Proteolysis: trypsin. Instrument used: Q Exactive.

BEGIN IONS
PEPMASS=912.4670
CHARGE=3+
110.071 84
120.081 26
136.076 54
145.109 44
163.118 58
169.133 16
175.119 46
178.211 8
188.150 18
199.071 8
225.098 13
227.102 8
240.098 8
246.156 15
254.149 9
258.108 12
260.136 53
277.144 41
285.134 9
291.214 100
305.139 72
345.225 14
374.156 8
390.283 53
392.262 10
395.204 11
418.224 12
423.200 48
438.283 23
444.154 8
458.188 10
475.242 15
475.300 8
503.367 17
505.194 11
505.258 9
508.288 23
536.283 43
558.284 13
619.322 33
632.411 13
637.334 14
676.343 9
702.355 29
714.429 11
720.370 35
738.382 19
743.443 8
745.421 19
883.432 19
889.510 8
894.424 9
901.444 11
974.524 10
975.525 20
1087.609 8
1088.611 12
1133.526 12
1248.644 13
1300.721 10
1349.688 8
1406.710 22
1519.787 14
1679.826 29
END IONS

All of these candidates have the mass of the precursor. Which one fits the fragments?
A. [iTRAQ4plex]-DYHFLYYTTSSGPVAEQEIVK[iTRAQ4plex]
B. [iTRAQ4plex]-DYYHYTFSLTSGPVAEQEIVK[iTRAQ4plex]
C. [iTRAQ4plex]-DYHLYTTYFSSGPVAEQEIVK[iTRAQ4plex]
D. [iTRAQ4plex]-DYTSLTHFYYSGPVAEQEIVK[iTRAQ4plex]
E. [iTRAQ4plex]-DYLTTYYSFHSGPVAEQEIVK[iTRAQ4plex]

Answer: E

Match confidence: firm, 99%
Matched peaks:
* 291.214 = y1
* 110.071 = imm(H)
* 136.076 = imm(Y)
* 260.136 = b1
* 390.283 = y2
* 423.200 = b2
* 145.109 = cleaved tag
* 536.283 = b3
* 720.370 = b5-18
* 619.322 = b4-18
* 120.081 = imm(F)
* 508.288 = a3
* 883.432 = b6-18
* 738.382 = b5
* 503.367 = y3
* 637.334 = b4
* 632.411 = y4
* 225.098 = int HS
* 258.108 = int EQ
* 1133.526 = b8-18
* 395.204 = a2
* 901.444 = b6
* 458.188 = int AEQE
* 1300.721 = y11
* 285.134 = int FH
* 254.149 = int GPV
* 743.443 = y5-17
* 889.510 = y6
* 240.098 = int EQ-18